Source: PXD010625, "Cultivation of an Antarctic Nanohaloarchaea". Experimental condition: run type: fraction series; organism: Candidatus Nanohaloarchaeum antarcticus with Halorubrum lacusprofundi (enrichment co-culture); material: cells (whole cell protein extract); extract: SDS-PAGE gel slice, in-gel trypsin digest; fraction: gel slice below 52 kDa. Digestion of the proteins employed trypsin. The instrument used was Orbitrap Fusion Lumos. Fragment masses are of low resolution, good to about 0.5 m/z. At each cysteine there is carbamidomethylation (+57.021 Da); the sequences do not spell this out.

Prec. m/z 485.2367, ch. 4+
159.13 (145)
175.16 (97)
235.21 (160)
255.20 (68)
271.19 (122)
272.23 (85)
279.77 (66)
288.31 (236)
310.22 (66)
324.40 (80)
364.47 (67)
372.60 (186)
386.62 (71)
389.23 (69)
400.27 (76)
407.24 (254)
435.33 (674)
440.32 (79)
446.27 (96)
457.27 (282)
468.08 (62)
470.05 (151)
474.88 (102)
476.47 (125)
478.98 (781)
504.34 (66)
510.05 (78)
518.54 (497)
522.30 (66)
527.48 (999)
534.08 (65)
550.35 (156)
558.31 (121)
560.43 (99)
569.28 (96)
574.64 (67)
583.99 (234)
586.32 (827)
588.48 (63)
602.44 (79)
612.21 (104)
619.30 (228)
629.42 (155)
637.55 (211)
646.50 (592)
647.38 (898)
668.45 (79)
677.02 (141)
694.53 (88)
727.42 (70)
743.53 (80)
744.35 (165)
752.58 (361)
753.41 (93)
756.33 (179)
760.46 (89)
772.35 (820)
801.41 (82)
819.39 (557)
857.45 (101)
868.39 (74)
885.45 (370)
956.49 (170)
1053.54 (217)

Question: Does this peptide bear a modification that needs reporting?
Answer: No, there is none to report.

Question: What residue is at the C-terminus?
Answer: Arginine, R.

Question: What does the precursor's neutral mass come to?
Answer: M = (m/z − 1.00728) × 4 = 1936.918 Da.

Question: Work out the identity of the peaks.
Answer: 159.13 Imm-W, 175.16 y1, 271.19 b2, 288.31 y2, 324.40 y5 2+, 386.62 b6 2+, 400.27 b3, 435.33 y3, 457.27 b4, 478.98 y8 2+, 527.48 y9 2+, 550.35 y4, 558.31 a5, 560.43 b9 2+, 569.28 b5-NH3, 583.99 y10 2+, 586.32 b5, 629.42 y5-H2O, 637.55 b11-H2O 2+, 646.50 b11 2+, 647.38 y5, 677.02 y11 2+, 743.53 b13-H2O 2+, 744.35 a6 or y6-H2O, 752.58 b13 2+, 772.35 b6, 801.41 y7-H2O, 819.39 y7, 857.45 a7, 868.39 b7-NH3, 885.45 b7, 956.49 y8, 1053.54 y9

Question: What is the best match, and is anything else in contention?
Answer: NREGEWLPHGDPDFLR 0.99

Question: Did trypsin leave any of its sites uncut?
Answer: Missed cleavage count: 1; located after R2.

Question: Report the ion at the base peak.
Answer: m/z 527.48 = y9 2+; the last 9 residues (PHGDPDFLR), charge 2+.

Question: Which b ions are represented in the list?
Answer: b2, b3, b4, b5, b6, b7, b9, b11 and b13.